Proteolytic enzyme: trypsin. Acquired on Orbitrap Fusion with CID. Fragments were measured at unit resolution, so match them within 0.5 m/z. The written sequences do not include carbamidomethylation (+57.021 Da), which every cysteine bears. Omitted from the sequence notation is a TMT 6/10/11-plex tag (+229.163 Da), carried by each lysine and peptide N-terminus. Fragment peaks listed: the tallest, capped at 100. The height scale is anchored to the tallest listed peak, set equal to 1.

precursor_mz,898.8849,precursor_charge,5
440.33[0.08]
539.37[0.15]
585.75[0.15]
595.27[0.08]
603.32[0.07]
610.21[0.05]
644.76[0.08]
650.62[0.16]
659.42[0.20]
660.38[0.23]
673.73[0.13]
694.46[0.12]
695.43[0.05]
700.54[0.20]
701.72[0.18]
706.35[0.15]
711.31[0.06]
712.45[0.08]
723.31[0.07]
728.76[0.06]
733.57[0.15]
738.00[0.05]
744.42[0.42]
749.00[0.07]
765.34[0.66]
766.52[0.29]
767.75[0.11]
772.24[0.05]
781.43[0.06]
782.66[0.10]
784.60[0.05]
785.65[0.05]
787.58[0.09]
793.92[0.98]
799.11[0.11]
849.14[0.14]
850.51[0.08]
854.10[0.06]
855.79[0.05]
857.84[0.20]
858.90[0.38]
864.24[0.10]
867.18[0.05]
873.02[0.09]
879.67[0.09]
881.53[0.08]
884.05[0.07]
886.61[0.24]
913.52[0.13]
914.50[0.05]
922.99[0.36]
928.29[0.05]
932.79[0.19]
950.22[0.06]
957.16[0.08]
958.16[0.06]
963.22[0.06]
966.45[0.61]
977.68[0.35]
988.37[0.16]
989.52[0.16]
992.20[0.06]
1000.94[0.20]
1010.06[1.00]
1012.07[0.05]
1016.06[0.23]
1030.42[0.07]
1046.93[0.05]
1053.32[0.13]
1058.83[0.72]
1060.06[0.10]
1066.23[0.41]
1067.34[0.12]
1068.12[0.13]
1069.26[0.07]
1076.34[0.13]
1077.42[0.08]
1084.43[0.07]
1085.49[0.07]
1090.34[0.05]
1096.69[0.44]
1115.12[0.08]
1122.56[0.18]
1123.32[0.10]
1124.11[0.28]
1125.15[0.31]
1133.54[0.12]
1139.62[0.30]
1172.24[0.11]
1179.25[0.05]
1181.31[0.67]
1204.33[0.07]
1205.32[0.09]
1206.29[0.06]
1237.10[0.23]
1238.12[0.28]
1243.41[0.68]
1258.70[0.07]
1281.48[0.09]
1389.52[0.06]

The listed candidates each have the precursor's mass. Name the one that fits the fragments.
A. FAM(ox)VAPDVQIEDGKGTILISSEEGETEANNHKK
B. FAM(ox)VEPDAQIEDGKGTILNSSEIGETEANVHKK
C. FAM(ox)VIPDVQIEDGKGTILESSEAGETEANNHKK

Select A (FAM(ox)VAPDVQIEDGKGTILISSEEGETEANNHKK). Counting the matched b and y ions gives 27 for A, 6 for B and 12 for C.

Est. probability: 0.99
Fragment annotation:
ion	m/z
b3	595.27
b4	694.46
b4 13C	695.43
y8++	700.54
y2	733.57
b5	765.34
b5 13C	766.52
y13++ or y4-H2O	966.45
b7 or y21+++	977.68
y23+++ or b16-H2O++	1058.83
y15++	1066.23
y24+++	1096.69
y16++	1122.56
b17++	1124.11
y17++	1179.25